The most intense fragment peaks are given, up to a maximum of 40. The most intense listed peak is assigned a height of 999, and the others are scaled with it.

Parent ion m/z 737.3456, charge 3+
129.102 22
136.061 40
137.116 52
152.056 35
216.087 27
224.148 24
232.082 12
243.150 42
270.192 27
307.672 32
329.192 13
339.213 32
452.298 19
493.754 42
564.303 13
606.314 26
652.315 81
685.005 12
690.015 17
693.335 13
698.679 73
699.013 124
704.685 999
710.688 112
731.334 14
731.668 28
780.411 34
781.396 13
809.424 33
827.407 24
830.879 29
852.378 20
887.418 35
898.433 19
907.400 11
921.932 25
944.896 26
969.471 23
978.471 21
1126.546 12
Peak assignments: none made
Putative peptide: no reliable match

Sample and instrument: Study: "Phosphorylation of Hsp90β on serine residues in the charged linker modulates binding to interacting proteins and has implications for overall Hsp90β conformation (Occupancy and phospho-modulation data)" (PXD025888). Origin (species): Homo sapiens. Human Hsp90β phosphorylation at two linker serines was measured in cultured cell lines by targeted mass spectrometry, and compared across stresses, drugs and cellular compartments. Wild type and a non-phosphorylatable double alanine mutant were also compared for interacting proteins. The instrument used was Orbitrap Fusion.